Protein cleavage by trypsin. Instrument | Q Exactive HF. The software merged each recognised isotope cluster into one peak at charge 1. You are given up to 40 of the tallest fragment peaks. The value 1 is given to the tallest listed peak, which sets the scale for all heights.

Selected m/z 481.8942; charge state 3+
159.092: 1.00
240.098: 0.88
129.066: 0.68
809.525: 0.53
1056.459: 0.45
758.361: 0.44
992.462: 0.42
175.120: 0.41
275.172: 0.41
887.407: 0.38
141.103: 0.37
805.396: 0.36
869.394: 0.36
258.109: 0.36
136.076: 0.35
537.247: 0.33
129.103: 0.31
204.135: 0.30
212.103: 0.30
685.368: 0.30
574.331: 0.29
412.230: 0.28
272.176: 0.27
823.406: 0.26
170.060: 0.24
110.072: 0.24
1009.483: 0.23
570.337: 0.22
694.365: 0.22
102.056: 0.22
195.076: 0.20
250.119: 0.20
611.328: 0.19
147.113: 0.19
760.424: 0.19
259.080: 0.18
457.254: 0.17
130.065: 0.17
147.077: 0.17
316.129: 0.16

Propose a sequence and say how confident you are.
* EQIWEM(ox)QAHAGK (very high)

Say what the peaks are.
mz,ion
102.056,a1+
110.072,immonium H
129.066,int AG
129.103,y1-H2O+
147.113,y1+
159.092,immonium W
204.135,y2+
240.098,b2-H2O+
258.109,b2+
275.172,y3+
316.129,int WE
412.230,y4+
537.247,y9++
611.328,y6+
694.365,y7-CH4SO+
758.361,y7+
823.406,y8-CH4SO+
869.394,y8-H2O+
887.407,y8+
1009.483,y9-CH4SO+
1056.459,y9-NH3+

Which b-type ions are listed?
b2.

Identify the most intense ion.
Ion: immonium W. m/z: 159.092. Corresponds to the immonium ion of tryptophan.

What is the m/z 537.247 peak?
The peak at m/z 537.247 is assigned to y9++, which represents the last 9 residues (WEMQAHAGK), charge 2+.

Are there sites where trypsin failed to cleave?
There are none.